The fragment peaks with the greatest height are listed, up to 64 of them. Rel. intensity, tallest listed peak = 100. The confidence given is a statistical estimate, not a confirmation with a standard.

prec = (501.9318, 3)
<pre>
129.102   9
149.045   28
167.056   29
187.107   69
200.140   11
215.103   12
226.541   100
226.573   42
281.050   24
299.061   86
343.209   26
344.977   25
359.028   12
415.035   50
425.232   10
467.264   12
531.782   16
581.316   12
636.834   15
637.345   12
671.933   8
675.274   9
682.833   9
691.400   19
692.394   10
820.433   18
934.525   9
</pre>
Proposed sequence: DVQVEIEGYKPAR
Match confidence: 99%
Mods: none | Theoretical neutral mass: 1502.7729 Da | Mass error: +0.4 ppm | Observed mass: 1502.774 Da | Stretches of unproven order: D1-V2, G8-K10, P11-R13
Peak identities: 343.209 y(3) +PAR, 691.400 y(6) +GYK, 820.433 y(7) +E, 467.264 y(8)^2 +I, 531.782 y(9)^2 +E, 581.316 y(10)^2 +V, 215.103 b(2) +DV, 636.834 y(11)-17^2, 187.107 a(2)

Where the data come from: Conditions of this sample: organism: Fervidobacterium sp; strain: DSM 21710; genome: CP126500. Protease: trypsin. Mass spectrometer used: Orbitrap Exploris 480.